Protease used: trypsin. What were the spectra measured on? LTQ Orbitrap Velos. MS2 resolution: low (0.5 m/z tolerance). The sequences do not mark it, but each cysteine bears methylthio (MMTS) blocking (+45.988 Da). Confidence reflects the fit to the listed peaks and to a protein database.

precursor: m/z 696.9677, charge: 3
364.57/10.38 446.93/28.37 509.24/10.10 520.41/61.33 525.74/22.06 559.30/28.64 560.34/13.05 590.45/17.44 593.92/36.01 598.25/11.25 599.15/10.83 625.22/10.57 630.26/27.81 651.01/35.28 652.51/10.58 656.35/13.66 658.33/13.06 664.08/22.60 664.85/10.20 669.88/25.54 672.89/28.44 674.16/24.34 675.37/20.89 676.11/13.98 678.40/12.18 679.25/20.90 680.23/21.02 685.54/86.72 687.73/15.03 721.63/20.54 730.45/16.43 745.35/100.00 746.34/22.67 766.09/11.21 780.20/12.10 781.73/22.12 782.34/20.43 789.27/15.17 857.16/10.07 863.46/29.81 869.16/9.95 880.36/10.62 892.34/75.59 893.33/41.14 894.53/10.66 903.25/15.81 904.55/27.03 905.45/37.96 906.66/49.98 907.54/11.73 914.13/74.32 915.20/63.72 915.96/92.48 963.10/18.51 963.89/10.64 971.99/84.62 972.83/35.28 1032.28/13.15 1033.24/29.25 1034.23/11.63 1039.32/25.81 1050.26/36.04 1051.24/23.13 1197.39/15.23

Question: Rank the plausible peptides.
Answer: MMTYFDNFFM[Oxidation]DANNAIK
Assignment confidence: very high

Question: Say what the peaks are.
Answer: 446.93 = y8++, 520.41 = y9++, 525.74 = b8++, 559.30 = y5+, 560.34 = y5+ M+1, 593.92 = y10++, 630.26 = y6+, 651.01 = y11++, 672.89 = b10++, 674.16 = b5+, 730.45 = b11++, 745.35 = y7+, 746.34 = y7+ M+1, 766.09 = b12++, 781.73 = y13++, 789.27 = b6+, 863.46 = y14++, 892.34 = y8+, 893.33 = y8+ M+1, 903.25 = b7+, 914.13 = y15++, 971.99 = b16++, 1039.32 = y9+, 1050.26 = b8+, 1051.24 = b8+ M+1, 1197.39 = b9+

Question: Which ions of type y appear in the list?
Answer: y5, y6, y7, y8, y9, y10, y11, y13, y14 and y15.

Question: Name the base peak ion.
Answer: The peak at m/z 745.35 belongs to y7+, i.e. the last 7 residues (DANNAIK), charge 1+.

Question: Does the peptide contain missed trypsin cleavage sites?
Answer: Count: 0.